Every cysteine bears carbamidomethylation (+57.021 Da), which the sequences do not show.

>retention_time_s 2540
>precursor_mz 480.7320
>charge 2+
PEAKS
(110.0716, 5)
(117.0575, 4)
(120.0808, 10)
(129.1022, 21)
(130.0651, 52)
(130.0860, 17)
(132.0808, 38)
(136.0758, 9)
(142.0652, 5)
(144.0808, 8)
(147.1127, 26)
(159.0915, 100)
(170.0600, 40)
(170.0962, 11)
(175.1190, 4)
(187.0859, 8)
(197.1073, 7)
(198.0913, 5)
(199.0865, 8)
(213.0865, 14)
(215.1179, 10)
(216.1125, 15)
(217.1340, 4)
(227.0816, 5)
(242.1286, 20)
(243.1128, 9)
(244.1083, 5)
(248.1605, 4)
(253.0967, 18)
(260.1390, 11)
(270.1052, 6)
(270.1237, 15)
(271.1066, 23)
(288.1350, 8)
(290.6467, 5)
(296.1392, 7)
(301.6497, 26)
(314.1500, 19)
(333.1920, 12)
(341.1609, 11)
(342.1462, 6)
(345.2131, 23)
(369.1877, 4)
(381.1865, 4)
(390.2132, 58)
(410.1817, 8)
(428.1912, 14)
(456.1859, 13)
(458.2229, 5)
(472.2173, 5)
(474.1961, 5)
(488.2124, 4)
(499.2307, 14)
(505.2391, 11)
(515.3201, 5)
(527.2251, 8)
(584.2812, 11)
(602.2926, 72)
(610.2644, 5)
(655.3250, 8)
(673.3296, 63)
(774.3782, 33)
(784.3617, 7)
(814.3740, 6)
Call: WTAPDGWK [0.99]
Modifications: none; Elemental formula: C46H61N11O12; Calculated mass: 959.4501 Da; Mass error: -0.7 ppm; Share of listed intensity explained: 56%; Cleavages seen: 7 of 7; Taxon: Homo sapiens; Measured neutral mass: 959.449 Da
Fragment annotation: y1-H2O = 129.10, y1-NH3 = 130.09, y1 = 147.11, imm. W = 159.09, int(PD) = 213.09, int(GW-CO) = 216.11, int(GW) = 244.11, a2 = 260.14, b2-H2O = 270.12, b2 = 288.14, y5^2 = 301.65, y2 = 333.19, b3-H2O = 341.16, y3 = 390.21, int(PDGW) = 456.19, precursor-NH3^2 = 472.22, y4-NH3 = 488.21, y4 = 505.24, y5-H2O = 584.28, y5 = 602.29, b6-H2O = 610.26, y6-H2O = 655.33, y6 = 673.33, y7 = 774.38

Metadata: The sample material stems from Homo sapiens. Acquired with HCD fragmentation.